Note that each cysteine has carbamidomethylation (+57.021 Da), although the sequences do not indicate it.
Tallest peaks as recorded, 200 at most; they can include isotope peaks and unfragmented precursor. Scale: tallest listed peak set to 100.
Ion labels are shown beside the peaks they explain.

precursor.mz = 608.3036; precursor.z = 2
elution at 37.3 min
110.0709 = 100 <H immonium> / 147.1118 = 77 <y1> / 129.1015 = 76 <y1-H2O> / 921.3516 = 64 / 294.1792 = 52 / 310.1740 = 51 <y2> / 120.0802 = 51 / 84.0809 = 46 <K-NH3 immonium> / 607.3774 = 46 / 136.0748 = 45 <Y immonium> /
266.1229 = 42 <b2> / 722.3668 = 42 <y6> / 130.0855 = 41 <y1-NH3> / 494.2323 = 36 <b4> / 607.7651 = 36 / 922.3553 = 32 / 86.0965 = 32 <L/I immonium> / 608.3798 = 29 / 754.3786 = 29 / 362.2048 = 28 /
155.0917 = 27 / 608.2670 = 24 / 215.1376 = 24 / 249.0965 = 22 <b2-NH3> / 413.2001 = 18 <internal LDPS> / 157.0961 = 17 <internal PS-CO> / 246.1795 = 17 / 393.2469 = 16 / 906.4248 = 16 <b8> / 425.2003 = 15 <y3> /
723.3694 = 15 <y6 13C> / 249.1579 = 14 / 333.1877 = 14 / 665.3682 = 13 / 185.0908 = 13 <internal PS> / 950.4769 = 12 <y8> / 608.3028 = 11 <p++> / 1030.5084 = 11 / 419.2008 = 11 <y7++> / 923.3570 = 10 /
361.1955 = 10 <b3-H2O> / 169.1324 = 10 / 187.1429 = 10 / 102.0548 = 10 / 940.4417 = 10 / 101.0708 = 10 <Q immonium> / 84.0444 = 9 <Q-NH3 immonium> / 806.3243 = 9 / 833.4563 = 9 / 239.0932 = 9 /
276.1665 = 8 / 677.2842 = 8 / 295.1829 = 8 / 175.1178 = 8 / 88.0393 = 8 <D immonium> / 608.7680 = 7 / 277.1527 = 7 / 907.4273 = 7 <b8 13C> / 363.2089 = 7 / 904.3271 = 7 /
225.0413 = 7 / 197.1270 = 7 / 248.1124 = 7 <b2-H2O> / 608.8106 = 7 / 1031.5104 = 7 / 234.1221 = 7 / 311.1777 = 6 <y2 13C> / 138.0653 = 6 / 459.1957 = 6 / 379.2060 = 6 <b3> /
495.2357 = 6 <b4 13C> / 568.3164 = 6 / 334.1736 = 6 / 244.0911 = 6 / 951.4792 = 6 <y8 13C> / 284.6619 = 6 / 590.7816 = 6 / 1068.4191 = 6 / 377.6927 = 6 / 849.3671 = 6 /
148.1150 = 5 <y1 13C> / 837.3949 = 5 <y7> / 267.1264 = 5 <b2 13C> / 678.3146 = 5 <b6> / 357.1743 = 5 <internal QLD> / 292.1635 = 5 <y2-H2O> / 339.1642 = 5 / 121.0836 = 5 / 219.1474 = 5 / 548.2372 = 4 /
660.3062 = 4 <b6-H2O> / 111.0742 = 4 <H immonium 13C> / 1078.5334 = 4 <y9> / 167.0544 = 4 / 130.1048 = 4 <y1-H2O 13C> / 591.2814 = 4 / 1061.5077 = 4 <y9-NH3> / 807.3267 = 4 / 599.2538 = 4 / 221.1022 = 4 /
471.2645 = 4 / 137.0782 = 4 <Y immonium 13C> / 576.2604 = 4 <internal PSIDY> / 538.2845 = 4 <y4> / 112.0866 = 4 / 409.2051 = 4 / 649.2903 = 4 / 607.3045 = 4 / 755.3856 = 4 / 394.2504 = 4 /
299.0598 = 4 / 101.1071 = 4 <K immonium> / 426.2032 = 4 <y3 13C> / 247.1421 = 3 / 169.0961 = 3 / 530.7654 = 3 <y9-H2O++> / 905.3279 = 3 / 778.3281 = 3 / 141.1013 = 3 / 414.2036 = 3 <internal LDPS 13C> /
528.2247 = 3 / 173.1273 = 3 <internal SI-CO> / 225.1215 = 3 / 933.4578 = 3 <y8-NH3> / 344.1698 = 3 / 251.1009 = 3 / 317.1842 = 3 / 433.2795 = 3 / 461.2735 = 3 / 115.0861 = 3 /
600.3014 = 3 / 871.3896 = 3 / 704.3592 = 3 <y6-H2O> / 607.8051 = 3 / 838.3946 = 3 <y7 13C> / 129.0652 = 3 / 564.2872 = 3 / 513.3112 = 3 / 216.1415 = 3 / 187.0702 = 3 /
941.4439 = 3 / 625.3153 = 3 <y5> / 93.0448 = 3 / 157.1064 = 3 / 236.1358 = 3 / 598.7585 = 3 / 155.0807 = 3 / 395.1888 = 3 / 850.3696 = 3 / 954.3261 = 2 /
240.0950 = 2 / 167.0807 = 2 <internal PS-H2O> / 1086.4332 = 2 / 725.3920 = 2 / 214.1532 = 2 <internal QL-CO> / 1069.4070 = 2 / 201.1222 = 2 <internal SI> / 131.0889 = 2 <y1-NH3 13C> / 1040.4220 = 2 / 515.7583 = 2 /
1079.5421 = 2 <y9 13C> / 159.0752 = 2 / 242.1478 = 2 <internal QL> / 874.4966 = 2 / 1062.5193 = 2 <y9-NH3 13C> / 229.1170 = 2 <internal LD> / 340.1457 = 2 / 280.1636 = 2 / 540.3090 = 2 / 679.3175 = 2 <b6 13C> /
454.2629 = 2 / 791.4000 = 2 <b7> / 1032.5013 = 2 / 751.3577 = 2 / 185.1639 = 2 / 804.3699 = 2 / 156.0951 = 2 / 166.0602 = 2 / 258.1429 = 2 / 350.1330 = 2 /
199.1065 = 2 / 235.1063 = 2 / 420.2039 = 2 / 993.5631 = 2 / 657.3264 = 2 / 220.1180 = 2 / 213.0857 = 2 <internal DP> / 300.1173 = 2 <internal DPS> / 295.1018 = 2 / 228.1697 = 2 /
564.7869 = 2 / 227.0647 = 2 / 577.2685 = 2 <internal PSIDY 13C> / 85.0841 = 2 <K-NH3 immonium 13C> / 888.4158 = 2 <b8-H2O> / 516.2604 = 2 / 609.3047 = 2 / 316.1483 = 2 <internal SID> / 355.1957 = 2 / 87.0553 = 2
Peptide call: HQLDPSIDYK
Confidence: 0.99
PTMs: none | Chemical formula: C54H82N14O18 | Calculated mass: 1214.5932 Da | Bond coverage: 9 of 9 | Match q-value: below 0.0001 | Organism: Sparus aurata | Observed mass: 1214.593 Da | Stretches of unproven order: none
Likely co-fragmented peptide: RFDEEEDFK (2+, m/z 607.77): y2 = 294.1792; y3 = 409.2051; b5 = 677.2842; b6 = 806.3243; b7 = 921.3516; b8 = 1068.4191

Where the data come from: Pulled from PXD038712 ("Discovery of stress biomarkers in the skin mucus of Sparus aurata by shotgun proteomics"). organism=Sparus aurata. Sample details: material: skin mucus; treatment: repeated net-handling. Proteins were proteolysed with trypsin. Data were collected on Q Exactive.